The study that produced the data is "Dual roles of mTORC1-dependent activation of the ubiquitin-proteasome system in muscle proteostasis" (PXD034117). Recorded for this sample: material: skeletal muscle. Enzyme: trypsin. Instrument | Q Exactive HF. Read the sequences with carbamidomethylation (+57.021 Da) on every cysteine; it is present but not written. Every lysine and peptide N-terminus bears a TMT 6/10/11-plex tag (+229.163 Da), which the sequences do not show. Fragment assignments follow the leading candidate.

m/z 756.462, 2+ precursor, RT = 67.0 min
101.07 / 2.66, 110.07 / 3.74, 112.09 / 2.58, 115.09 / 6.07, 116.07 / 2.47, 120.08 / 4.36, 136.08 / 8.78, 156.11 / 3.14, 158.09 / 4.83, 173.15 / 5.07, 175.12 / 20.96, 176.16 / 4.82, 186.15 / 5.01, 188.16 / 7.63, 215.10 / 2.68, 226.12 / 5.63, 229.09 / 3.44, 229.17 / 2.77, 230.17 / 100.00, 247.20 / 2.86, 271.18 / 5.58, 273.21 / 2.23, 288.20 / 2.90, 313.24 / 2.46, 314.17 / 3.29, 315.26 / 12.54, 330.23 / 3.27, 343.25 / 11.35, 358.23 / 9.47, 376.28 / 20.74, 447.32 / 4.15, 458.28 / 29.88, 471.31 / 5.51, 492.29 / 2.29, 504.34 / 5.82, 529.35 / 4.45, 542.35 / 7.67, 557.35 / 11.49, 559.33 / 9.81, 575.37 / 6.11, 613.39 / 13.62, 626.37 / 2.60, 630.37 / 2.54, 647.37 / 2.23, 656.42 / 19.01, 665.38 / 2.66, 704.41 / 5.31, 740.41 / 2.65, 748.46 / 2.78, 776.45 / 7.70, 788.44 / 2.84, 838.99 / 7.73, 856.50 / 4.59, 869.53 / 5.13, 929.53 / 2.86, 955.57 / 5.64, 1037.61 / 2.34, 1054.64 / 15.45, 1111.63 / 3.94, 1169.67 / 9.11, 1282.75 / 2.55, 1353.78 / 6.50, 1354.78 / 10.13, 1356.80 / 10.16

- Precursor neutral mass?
  Evaluating 2 × (m/z − 1.00728) gives 1510.909 Da.

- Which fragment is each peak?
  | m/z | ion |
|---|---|
| 175.12 | y1 +R |
| 288.20 | y2 +L |
| 529.35 | y5 +AGI |
| 856.50 | y8 +VNN |
| 955.57 | y9 +V |
| 1054.64 | y10 +V |
| 1169.67 | y11 +D |
| 343.25 | b1 +I |
| 458.28 | b2 +D |
| 557.35 | b3 +V |
| 656.42 | b4 +V |
| 869.53 | b6 +VN |
| 1111.63 | b9 +NAG |
| 158.09 | y1-NH3 |
| 271.18 | y2-NH3 |
| 626.37 | y6-NH3 |
| 740.41 | y7-NH3 |
| 1037.61 | y10-NH3 |
| 315.26 | a1 |
| 314.17 | internal DVV |
| 112.09 | immonium R-NH3 |
| 230.17 | intact tag |

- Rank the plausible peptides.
  1) IDVVVNNAGILR 99%

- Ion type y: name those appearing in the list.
  y1, y2, y5, y8, y9, y10 and y11.

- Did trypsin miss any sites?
  None present.

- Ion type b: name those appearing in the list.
  b1, b2, b3, b4, b6 and b9.